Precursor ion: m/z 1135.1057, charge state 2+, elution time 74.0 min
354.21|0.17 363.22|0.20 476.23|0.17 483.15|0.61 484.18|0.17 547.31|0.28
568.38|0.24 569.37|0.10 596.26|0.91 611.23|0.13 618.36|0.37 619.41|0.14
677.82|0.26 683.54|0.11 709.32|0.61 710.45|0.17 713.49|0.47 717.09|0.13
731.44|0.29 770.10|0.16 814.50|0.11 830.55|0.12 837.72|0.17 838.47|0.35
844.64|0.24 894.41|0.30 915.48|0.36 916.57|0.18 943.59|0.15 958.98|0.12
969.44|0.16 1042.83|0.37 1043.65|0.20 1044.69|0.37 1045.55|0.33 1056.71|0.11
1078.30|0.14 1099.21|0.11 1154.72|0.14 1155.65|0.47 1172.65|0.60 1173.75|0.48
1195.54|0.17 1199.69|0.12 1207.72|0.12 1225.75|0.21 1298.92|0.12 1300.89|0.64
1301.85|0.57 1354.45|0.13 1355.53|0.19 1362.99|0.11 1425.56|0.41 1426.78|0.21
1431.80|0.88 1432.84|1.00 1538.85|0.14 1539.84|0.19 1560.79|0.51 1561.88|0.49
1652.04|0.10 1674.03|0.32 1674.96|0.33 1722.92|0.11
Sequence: (-17.03)-QLEEILEMKQEALLAAISEK
Assignment confidence: high, 99%
Modifications: cyclisation to pyroglutamate on the N-terminus
Chemical formula: C100H169N23O34S
Calculated monoisotopic mass: 2268.1923 Da
Mass error: +2.0 ppm
Bond coverage: 15 of 19
Residues the ladder does not order: Q1-E3, S18-K20
Ions assigned:
mz,ion
363.22,y3
476.23,y4
547.31,y5
618.36,y6
731.44,y7
844.64,y8
915.48,y9
1044.69,y10
1172.65,y11
1300.89,y12
1431.80,y13
1560.79,y14
1674.03,y15
837.72,y15^2+
894.41,y16^2+
354.21,b3
483.15,b4
596.26,b5
709.32,b6
838.47,b7
969.44,b8
1225.75,b10
677.82,b11^2+
1425.56,b12
1538.85,b13
770.10,b13^2+
1722.92,b15
1154.72,y11-H2O
1155.65,y11-NH3
568.38,a5
484.18,b4 isotope
619.41,y6 isotope
710.45,b6 isotope
916.57,y9 isotope
1173.75,y11 isotope
1301.85,y12 isotope
1561.88,y14 isotope
1674.96,y15 isotope

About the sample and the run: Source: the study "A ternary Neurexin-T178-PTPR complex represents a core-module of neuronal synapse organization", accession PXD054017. The study's record names Mus musculus and Rattus norvegicus. Sample details: material: brain membrane fraction; treatment: affinity purification with anti-TAFA1; method: Orbitrap Elite, CID top10. Proteins were cut into peptides with trypsin. Fragmentation = CID. The fragment scans are low resolution (about ±0.5 m/z).